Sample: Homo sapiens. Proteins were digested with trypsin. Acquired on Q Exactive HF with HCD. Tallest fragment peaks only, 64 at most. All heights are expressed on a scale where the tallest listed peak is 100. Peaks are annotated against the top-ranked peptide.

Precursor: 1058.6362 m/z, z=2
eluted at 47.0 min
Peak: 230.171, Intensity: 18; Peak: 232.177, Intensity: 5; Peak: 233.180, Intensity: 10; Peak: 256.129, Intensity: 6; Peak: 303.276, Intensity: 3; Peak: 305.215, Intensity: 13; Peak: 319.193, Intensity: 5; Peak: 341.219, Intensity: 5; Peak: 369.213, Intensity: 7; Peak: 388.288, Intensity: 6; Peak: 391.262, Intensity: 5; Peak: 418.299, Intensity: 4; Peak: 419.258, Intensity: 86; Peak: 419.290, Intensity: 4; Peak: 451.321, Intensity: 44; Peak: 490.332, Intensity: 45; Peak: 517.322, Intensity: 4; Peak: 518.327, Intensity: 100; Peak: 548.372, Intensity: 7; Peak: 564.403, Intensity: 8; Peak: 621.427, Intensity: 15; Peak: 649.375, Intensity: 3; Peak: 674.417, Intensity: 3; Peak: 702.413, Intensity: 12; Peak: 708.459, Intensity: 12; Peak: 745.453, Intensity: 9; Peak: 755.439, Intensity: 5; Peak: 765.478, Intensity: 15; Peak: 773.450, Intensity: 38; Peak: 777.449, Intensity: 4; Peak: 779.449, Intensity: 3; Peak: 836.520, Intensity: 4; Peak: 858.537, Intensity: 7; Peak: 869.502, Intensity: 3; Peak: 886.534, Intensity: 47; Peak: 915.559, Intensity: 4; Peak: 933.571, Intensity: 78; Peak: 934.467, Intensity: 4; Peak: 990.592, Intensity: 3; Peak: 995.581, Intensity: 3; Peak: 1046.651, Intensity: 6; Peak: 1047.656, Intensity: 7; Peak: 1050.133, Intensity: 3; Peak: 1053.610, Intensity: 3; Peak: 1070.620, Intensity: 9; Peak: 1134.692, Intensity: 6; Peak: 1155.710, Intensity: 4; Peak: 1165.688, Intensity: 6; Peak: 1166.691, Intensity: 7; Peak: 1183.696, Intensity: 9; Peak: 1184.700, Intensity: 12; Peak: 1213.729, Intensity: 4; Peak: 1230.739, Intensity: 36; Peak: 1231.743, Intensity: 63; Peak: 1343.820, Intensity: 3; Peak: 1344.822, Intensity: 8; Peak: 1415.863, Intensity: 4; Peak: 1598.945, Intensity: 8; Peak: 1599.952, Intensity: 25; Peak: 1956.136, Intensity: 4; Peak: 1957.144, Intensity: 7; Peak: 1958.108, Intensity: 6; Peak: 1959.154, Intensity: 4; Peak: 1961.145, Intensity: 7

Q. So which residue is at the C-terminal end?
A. K = lysine.

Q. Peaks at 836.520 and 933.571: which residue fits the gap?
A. Here the gap is 97.051, a match for proline (P) with its residue mass of 97.053.

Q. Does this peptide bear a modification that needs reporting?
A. Modified: yes (a TMTpro tag on the N-terminus and a TMTpro tag on K16).

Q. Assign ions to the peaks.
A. 518.327 = b2 | 419.258 = b1 | 933.571 = y7 | 886.534 = b6 | 490.332 = a2 | 451.321 = y1 | 773.450 = b5 | 1230.739 = y10 | 621.427 = y3 | 765.478 = y5 | 305.215 = cleaved tag | 702.413 = b4 | 1184.700 = b9 isotope | 708.459 = y4 | 1183.696 = b9 | 1070.620 = b8 | 745.453 = a5 | 564.403 = y2 | 1598.945 = y14 | 1166.691 = b9-H2O isotope | 858.537 = a6 | 369.213 = internal-PSAL | 1047.656 = y8 isotope | 1046.651 = y8 | 256.129 = internal-PSA | 1165.688 = b9-H2O | 755.439 = b5-H2O | 391.262 = a1 | 915.559 = y7-H2O | 836.520 = y6 | 1155.710 = a9 | 674.417 = a4 | 1343.820 = y11 | 869.502 = b6-NH3

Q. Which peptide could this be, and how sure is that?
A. (+304.21)-NVPSALPSLPAGSGLK(+304.21)
Conf.: 99%

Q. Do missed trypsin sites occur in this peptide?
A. No missed sites.

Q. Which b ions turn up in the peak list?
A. b1, b2, b4, b5, b6, b8 and b9.

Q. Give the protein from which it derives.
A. Craniofacial development protein 1 (CFDP1, Q9UEE9), residues 204 to 219.

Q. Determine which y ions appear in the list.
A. y1, y2, y3, y4, y5, y6, y7, y8, y10, y11 and y14.